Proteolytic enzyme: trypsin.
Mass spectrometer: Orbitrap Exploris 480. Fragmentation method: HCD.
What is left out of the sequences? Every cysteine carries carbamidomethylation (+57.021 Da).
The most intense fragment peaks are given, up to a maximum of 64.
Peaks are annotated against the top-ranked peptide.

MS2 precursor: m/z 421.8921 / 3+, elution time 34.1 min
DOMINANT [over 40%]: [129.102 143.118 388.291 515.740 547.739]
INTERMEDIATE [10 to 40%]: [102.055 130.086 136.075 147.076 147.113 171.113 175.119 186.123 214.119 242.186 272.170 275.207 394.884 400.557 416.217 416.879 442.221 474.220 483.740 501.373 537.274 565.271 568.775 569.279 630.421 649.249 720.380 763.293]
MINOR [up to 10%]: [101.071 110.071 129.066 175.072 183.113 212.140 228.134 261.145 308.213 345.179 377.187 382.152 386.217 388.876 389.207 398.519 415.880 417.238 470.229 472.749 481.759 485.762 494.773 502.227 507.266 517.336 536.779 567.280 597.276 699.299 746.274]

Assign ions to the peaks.
| m/z | ion |
|---|---|
| 147.113 | y1 +K |
| 275.207 | y2 +K |
| 388.291 | y3 +L |
| 501.373 | y4 +I |
| 308.213 | y5^2+ +N |
| 494.773 | y8^2+ +EED |
| 649.249 | b5 |
| 763.293 | b6 +N |
| 382.152 | b6^2+ |
| 129.102 | y1-H2O |
| 130.086 | y1-NH3 |
| 485.762 | y8-H2O^2+ |
| 212.140 | b2-CH4SO |
| 377.187 | a3 |
| 400.557 | prec-CH4SO^3+ |
| 416.217 | prec-NH3^3+ |
| 102.055 | E immonium |

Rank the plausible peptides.
- M[Oxidation]KEEDNILKK: secure

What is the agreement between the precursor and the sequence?
Using the theoretical m/z of 421.8920, one obtains an error of +0.3 ppm.

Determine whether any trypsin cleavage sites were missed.
The chain stayed uncut after K2 and K9, which makes 2.